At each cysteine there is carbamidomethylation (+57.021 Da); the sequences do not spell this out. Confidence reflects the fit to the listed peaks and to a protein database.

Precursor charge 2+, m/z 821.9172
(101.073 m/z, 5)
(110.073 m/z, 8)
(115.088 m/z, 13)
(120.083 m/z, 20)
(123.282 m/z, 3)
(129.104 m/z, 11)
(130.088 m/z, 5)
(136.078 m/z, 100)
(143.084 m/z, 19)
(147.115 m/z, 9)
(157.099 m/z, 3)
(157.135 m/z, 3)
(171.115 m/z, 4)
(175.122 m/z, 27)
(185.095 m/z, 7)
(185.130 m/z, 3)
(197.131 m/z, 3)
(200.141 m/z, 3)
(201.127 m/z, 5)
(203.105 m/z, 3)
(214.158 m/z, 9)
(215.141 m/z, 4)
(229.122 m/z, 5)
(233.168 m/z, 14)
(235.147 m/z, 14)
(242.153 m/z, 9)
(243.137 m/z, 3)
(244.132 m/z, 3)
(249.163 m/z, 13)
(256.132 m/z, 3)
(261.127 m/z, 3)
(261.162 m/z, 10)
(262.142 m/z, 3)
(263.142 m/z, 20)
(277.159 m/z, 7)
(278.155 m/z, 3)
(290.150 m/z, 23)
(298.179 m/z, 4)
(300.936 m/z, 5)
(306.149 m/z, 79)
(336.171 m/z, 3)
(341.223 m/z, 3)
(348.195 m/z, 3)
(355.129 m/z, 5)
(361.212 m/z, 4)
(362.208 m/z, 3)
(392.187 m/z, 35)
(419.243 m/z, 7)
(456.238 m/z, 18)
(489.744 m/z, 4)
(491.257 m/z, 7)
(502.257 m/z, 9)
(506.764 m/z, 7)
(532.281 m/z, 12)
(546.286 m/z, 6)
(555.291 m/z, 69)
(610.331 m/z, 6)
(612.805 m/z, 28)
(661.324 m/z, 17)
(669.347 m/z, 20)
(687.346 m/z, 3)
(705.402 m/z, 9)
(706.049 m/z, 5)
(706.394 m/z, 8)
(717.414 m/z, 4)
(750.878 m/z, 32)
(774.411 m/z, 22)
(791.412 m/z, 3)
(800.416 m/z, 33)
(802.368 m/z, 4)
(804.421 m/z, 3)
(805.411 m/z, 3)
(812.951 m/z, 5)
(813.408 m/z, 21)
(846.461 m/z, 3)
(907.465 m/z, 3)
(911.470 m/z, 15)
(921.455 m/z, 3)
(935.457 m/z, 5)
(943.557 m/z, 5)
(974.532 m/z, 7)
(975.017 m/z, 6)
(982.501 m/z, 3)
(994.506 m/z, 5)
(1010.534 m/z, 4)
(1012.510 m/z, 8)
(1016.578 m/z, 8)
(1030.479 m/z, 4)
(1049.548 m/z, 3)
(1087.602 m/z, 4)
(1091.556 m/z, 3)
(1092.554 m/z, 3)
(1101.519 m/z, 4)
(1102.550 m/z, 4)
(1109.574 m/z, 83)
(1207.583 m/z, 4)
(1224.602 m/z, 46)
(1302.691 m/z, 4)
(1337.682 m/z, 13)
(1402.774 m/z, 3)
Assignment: (carb)-VYIDPTHLELEDR
Posterior probability: 0.85
Elemental formula: C72H111N19O25
Monoisotopic mass: 1641.7999 Da
Share of listed intensity explained: 67%
Bond coverage: 11 of 12
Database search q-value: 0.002
Protein match: Small ribosomal subunit protein uS5 (rpsE, A0A2R7ZUI9)
Location: 2-14
Species: Carnobacterium divergens
Order taken from the database: L10-E11
Assigned peaks: 110.073 -> Imm-H, 115.088 -> a1+, 136.078 -> Imm-Y, 143.084 -> b1+, 175.122 -> y1+, 201.127 -> int. ID-CO, 215.141 -> int. LE-CO, 229.122 -> int. ID, 243.137 -> int. LE, 249.163 -> int. YI-CO, 277.159 -> int. YI, 278.155 -> a2+, 290.150 -> y2+, 306.149 -> b2+, 336.171 -> int. PTH, 392.187 -> int. YID, 456.238 -> y7++, 506.764 -> y8++, 532.281 -> y4+, 546.286 -> y9-H2O++, 555.291 -> y9++, 612.805 -> y10++, 661.324 -> y5+, 669.347 -> y11++, 750.878 -> y12++, 774.411 -> y6+, 813.408 -> precursor-NH3++, 911.470 -> y7+, 982.501 -> b8+, 994.506 -> y8-H2O+, 1012.510 -> y8+, 1091.556 -> y9-H2O+, 1092.554 -> y9-NH3+, 1109.574 -> y9+, 1207.583 -> y10-NH3+, 1224.602 -> y10+, 1337.682 -> y11+

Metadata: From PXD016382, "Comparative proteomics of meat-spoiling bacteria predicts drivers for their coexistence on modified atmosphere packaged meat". Experimental condition: material: bacterial cells; medium: meat simulation medium; time: exponential growth phase. The proteins had been digested by trypsin. For these measurements the instrument was Q Exactive HF-X and fragmentation was done by HCD.